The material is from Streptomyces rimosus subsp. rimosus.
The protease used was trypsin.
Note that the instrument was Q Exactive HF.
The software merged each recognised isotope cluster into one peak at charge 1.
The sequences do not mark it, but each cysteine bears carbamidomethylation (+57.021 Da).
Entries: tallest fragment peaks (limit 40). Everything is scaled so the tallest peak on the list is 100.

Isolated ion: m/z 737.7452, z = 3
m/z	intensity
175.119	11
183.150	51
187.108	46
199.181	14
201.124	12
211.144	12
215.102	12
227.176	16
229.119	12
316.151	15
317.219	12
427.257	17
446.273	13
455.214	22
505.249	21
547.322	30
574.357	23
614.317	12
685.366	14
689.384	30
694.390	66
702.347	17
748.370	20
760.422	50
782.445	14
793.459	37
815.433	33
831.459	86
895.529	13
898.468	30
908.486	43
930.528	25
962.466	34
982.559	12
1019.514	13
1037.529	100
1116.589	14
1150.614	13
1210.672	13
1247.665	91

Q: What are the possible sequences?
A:
  LLAELGAGGLSLDAVAADSGLAVK 0.99

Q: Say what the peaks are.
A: a2 199.181 | b2 227.176 | int. SLD 316.151 | y3 317.219 | b4 427.257 | y6 574.357 | y7 689.384 | y8 760.422 | b9 782.445 | y9 831.459 | b10 895.529 | y10 930.528 | b11 982.559 | y12 1116.589 | b13 1210.672

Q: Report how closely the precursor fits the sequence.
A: Against the calculated m/z of 737.7459, the error is -0.9 ppm.

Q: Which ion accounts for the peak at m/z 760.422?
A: The signal at m/z 760.422 corresponds to y8, namely the last 8 residues (ADSGLAVK), charge 1+.